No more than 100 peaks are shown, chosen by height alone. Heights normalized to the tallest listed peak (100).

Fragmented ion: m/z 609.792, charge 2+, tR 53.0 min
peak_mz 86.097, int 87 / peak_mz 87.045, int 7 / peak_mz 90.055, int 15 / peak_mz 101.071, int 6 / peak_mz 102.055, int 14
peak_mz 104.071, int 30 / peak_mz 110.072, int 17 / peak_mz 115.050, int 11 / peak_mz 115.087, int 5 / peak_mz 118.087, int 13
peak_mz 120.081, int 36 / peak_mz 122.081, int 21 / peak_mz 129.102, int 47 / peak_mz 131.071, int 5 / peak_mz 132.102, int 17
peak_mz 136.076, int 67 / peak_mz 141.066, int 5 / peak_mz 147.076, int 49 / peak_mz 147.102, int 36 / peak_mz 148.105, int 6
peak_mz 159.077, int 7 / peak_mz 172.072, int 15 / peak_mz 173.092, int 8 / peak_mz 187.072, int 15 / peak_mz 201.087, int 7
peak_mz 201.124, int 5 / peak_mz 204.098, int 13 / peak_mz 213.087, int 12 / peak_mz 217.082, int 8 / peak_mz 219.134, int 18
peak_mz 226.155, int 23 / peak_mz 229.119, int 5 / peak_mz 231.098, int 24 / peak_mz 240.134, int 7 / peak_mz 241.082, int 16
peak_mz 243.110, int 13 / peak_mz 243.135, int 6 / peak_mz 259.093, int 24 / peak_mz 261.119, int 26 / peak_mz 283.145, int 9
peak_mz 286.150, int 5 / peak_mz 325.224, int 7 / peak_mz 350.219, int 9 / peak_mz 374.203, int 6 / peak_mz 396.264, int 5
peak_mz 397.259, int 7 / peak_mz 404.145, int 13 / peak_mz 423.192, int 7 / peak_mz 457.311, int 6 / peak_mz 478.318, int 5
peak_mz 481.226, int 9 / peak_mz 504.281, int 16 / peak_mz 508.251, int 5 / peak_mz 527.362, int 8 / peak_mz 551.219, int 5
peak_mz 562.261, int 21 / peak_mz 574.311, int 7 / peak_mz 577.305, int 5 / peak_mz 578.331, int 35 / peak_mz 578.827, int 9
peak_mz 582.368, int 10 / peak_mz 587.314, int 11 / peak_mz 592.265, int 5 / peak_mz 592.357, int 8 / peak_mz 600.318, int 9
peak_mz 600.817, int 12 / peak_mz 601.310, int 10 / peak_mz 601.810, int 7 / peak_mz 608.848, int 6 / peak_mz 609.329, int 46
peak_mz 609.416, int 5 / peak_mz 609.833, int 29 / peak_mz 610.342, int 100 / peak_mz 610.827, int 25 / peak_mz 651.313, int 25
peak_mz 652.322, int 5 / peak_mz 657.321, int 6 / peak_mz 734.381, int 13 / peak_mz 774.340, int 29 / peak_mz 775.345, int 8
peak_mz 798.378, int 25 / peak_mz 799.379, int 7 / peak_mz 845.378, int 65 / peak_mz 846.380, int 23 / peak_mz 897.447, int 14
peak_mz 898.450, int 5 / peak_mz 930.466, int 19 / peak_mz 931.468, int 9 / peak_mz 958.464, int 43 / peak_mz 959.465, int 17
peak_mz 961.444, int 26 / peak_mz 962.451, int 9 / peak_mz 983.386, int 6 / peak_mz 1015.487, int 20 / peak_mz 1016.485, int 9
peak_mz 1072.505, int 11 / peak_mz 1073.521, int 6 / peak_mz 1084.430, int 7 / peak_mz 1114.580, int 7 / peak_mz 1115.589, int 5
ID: REFEPDAIGGGA, 0.99
PTMs: none | Calculated monoisotopic mass: 1217.5677 Da | Bonds covered: 8 of 11 | Precursor neutral mass: 1217.569 Da | Order taken from the database: R1-E2, F3-E4, P5-D6
Ions assigned: 86.097 immonium L/I, 90.055 y1, 102.055 immonium E, 120.081 immonium F, 147.076 y2, 172.072 int(GGG), 204.098 y3, 243.110 y4-H2O, 261.119 y4, 286.150 b2, 374.203 y5, 423.192 b7^2+, 508.251 b9^2+, 562.261 b4, 657.321 y8, 774.340 b6, 775.345 b6 M+1, 845.378 b7, 846.380 b7 M+1, 930.466 a8, 931.468 a8 M+1, 958.464 b8, 959.465 b8 M+1, 1015.487 b9, 1016.485 b9 M+1, 1072.505 b10

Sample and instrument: The sample derives from Homo sapiens. Recorded for this sample: strain: HMy2.C1R transfected with HLA-B*40:02; material: B lymphoblastoid cells; extract: HLA class I-bound peptides (W6/32 immunoaffinity, acid elution). Enzyme field: none; sample not digested. Instrument used: Q Exactive. Fragmentation used: HCD.